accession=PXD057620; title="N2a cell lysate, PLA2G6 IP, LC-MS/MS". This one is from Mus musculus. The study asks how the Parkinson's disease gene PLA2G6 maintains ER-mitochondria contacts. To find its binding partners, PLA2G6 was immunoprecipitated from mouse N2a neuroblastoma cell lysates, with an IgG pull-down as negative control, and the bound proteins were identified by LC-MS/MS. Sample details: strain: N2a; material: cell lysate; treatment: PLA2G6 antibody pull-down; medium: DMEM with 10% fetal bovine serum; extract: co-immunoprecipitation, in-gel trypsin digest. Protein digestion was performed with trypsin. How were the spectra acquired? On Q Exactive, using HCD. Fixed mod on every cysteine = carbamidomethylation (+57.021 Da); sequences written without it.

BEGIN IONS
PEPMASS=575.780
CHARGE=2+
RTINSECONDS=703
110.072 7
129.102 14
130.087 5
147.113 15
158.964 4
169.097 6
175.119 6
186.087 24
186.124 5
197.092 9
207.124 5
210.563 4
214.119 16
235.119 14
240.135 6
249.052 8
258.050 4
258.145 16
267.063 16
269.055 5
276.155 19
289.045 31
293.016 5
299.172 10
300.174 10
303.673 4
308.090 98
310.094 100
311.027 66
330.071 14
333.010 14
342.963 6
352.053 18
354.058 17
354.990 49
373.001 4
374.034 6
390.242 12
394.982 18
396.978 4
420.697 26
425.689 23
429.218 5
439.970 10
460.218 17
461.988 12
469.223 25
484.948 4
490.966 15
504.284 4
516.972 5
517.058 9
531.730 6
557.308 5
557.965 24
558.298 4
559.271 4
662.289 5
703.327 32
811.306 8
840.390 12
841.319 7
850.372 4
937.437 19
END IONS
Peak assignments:
147.113	y1 +K
276.155	y2 +E
559.271	y5 +GPE
703.327	y7 +GS
840.390	y8 +H
420.697	y8^2
937.437	y9 +P
469.223	y9^2
214.119	b2 +VN
129.102	y1-H2O
130.087	y1-NH3
258.145	y2-H2O
460.218	y9-H2O^2
197.092	b2-NH3
186.124	a2
110.072	immonium H
Candidate: VNPHGSGPEEK, 99%
Chemical formula: C48H75N15O18
Calculated monoisotopic mass: 1149.5415 Da
Intensity explained: 24%
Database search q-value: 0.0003
From protein: Glypican-1 (Gpc1, Q9QZF2)
Protein positions: 347-357
Taxon: Mus musculus
Observed mass: 1149.545 Da
Residues the ladder does not order: V1-N2, G5-S6, G7-E9